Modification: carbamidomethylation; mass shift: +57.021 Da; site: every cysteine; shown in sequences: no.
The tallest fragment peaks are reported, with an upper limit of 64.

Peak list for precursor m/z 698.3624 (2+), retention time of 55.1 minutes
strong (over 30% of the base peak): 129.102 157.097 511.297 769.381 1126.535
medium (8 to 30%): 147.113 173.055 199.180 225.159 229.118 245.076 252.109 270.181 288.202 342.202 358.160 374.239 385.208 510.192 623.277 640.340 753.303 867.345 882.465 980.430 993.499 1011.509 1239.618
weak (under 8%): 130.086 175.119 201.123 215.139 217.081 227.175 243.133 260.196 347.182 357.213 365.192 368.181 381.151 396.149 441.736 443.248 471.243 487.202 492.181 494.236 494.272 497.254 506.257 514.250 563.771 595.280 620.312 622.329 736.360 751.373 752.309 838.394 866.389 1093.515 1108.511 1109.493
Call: (carb)-ILDEIEEHNIK 99%
Elemental formula: C60H98N16O22
Precursor mass error: +4.4 ppm
Bond coverage: 10 of 10
Protein match: Septin-2 (SEPTIN2, Q15019)
Precursor neutral mass: 1394.710 Da
Assignments: 147.11 -> y1, 260.20 -> y2, 374.24 -> y3, 511.30 -> y4, 640.34 -> y5, 769.38 -> y6, 882.47 -> y7, 441.74 -> y7++, 1011.51 -> y8, 506.26 -> y8++, 1126.54 -> y9, 563.77 -> y9++, 1239.62 -> y10, 620.31 -> y10++, 157.10 -> b1, 270.18 -> b2, 385.21 -> b3, 514.25 -> b4, 130.09 -> y1-NH3, 494.27 -> y4-NH3, 622.33 -> y5-H2O, 751.37 -> y6-H2O, 993.50 -> y8-H2O, 497.25 -> y8-H2O++, 129.10 -> a1, 357.21 -> a3, 201.12 -> LD-CO internal, 215.14 -> EI-CO internal, 217.08 -> DE-CO internal, 229.12 -> LD internal, 243.13 -> EI internal, 245.08 -> DE internal, 252.11 -> HN internal, 358.16 -> LDE internal, 365.19 -> HNI internal, 381.15 -> EHN internal, 396.15 -> EEH internal, 471.24 -> LDEI internal, 487.20 -> DEIE internal, 494.24 -> EHNI internal, 510.19 -> EEHN internal

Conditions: Sample organism: Homo sapiens. Sample conditions: clinical group: histologically normal; time: fetal; material: testis; extract: basic reversed-phase peptide fractionation; method: basic reversed-phase fractionation, LTQ Orbitrap Elite; fraction: 26. Protease for the digest: trypsin. Fragmented by HCD.